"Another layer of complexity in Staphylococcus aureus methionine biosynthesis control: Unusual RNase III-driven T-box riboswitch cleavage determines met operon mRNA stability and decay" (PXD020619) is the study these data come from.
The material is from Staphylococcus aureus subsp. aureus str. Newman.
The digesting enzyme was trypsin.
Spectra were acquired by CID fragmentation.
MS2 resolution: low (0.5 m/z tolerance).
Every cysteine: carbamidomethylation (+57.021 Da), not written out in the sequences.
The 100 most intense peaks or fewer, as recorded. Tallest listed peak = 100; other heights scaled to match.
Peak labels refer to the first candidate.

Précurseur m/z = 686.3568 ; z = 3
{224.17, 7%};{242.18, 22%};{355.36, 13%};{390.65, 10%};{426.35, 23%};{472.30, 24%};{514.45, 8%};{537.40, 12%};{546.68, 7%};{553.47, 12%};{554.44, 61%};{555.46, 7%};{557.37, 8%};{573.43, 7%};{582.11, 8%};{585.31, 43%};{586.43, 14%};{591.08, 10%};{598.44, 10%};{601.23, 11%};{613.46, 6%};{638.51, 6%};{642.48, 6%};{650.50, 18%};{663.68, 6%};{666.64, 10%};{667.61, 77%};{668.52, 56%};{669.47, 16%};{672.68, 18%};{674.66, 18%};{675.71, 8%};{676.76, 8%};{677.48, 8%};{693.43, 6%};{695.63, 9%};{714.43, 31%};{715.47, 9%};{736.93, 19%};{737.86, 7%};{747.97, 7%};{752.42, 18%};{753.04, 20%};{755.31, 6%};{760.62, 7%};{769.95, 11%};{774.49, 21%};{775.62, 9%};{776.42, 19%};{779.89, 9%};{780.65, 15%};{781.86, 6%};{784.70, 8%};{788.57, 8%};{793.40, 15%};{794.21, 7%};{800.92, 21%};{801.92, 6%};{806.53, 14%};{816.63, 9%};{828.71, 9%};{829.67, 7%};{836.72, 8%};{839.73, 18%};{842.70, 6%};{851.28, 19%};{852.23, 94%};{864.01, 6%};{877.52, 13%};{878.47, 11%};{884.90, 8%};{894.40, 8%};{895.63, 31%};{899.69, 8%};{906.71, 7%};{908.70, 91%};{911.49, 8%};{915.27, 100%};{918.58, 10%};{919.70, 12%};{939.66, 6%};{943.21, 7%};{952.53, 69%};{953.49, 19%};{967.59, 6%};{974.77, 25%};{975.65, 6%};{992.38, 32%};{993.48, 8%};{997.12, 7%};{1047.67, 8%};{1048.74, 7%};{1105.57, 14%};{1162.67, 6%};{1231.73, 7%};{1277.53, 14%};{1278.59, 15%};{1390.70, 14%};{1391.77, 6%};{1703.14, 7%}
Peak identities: {"242.18": "y2 +SK(+8)", "355.36": "y3 +I", "426.35": "y4 +A", "554.44": "y5 +Q", "667.61": "y6 +L", "780.65": "y7 +L", "895.63": "y8 +D", "591.08": "y11²⁺ +DLG", "672.68": "y12²⁺ +Y", "736.93": "y13²⁺ +E", "793.40": "y14²⁺ +I", "851.28": "y15²⁺ +D", "915.27": "y16²⁺ +Q", "472.30": "b4", "585.31": "b5 +I", "714.43": "b6 +E", "877.52": "b7 +Y", "992.38": "b8 +D", "1105.57": "b9 +L", "553.47": "b9²⁺", "1162.67": "b10 +G", "1277.53": "b11 +D", "1390.70": "b12 +L", "752.42": "b13²⁺ +L", "816.63": "b14²⁺ +Q", "852.23": "b15²⁺ +A", "908.70": "b16²⁺ +I", "224.17": "y2-H2O", "537.40": "y5-NH3", "650.50": "y6-NH3", "1047.67": "y10-H2O", "784.70": "y14-H2O²⁺", "899.69": "b16-H2O²⁺", "943.21": "b17-H2O²⁺", "557.37": "a5", "555.46": "y5 isotope", "586.43": "b5 isotope", "715.47": "b6 isotope", "993.48": "b8 isotope", "1391.77": "b12 isotope"}
Suggested sequence: DLQDIEYDLGDLLQAISK(+8) 0.99
Theoretical neutral mass: 2056.0456 Da
Explained intensity: 58%
Backbone bonds with an ion: 15 of 17
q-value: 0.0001
Species: Staphylococcus aureus
Neutral mass: 2056.049 Da